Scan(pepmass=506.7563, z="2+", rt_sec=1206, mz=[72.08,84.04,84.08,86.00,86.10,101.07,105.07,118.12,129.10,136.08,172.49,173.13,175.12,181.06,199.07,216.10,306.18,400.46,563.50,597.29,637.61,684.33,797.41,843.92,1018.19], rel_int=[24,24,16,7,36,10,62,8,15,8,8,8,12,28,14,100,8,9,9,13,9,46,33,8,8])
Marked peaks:
175.12: y(1)+
597.29: y(5)+
684.33: y(6)+
797.41: y(7)+
216.10: b(2)+
199.07: b(2)-NH3+
84.04: Q-NH3 immonium
86.10: L/I immonium
101.07: Q immonium
Proposed peptide: SQISSSFTR
Match confidence: 99%
Modifications: none
Calculated monoisotopic mass: 1011.4985 Da
Precursor error: -0.5 ppm
Share of listed intensity explained: 55%
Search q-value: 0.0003
Protein match: Basement membrane-specific heparan sulfate proteoglycan core protein (LOC103509453, A0A3Q0ITJ2)
Precursor neutral mass: 1011.498 Da
Residues the ladder does not order: S1-Q2, S5-T8

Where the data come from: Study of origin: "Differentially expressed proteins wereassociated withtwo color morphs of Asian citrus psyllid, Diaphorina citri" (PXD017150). Derived from Diaphorina citri. The digesting enzyme was trypsin. The measurements were made on Q Exactive.